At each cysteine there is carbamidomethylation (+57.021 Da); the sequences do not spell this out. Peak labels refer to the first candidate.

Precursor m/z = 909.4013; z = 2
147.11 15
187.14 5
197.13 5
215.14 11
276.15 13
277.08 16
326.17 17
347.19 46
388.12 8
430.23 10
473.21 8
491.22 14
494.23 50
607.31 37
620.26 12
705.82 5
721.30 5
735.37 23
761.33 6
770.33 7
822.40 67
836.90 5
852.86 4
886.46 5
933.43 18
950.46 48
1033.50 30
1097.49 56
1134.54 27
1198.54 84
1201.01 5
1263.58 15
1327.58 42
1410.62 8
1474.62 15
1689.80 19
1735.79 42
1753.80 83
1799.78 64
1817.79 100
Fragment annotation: 147.11 = y1, 276.15 = y2, 347.19 = y3, 494.23 = y4, 607.31 = y5, 735.37 = y6, 822.40 = y7, 950.46 = y8, 1474.62 = y12, 852.86 = y14++, 215.14 = b2, 430.23 = y4-CH4SO, 886.46 = y8-CH4SO, 933.43 = y8-NH3, 1410.62 = y12-CH4SO, 197.13 = b2-H2O, 326.17 = b3-H2O, 187.14 = a2, 1817.79 = parent
Candidates, best first:
- LTEMETM[Dioxidation]QSQLM[Oxidation]AEK (prob. 0.55)
- LTEM[Dioxidation]ETMQSQLM[Oxidation]AEK (prob. 0.35)

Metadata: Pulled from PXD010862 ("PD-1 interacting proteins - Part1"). Taxon: Mus musculus. Recorded for this sample: material: CD4+ effector T cells; extract: Strep-Tactin affinity purification of PD-1 complexes. Digestion: trypsin. The instrument in this experiment was Orbitrap Fusion Lumos. Fragment m/z values are singly charged equivalents where a charge could be assigned, and as recorded otherwise.